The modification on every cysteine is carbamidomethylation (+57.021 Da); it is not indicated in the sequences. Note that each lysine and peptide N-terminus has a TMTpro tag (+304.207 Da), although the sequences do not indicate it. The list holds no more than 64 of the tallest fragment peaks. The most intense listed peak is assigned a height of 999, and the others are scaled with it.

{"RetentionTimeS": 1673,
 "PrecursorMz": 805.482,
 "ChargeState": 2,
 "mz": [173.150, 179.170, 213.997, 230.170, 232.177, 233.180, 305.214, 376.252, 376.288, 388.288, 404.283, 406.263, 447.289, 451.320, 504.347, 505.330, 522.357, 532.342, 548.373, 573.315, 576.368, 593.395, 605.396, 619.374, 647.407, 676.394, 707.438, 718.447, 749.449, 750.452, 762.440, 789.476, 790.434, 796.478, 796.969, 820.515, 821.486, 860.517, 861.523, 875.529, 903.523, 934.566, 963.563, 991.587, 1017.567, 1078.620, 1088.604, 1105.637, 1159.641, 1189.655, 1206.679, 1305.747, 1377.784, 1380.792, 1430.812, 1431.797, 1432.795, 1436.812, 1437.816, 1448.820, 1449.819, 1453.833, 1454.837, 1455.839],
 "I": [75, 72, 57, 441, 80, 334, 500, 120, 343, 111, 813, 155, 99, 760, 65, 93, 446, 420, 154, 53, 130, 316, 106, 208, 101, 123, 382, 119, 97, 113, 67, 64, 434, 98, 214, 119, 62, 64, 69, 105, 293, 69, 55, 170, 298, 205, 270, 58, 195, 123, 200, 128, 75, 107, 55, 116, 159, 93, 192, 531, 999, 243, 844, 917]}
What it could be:
#1 VQSGNINAAK, probability 0.99
Modifications: only the fixed ones; Chemical formula: C57[13C]14H122N16[15N]4O21; Calculated monoisotopic mass: 1608.9444 Da; Explained intensity: 51%; Bond coverage: 9 of 9; Protein's organism: Homo sapiens; Observed mass: 1608.949 Da; Order not shown by the fragments: none
Annotation: [(451.320, "y1+"), (522.357, "y2+"), (593.395, "y3+"), (707.438, "y4+"), (820.515, "y5+"), (934.566, "y6+"), (991.587, "y7+"), (1078.620, "y8+"), (1206.679, "y9+"), (404.283, "b1+"), (532.342, "b2+"), (619.374, "b3+"), (676.394, "b4+"), (790.434, "b5+"), (903.523, "b6+"), (1017.567, "b7+"), (1088.604, "b8+"), (1159.641, "b9+"), (505.330, "y2-NH3+"), (576.368, "y3-NH3+"), (1189.655, "y9-NH3+"), (376.288, "a1+"), (504.347, "a2+"), (762.440, "a5+"), (875.529, "a6+"), (796.478, "parent-H2O++"), (796.969, "parent-NH3++"), (305.214, "intact tag")]

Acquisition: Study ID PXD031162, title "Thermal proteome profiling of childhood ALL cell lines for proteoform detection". The sample comes from Homo sapiens. The sample: material: cells; health: childhood B cell precursor acute lymphoblastic leukemia; extract: soluble protein after heat treatment; fraction: 57. The proteins had been digested by trypsin. Mass spectrometer: Q Exactive HF. Fragmentation method: HCD.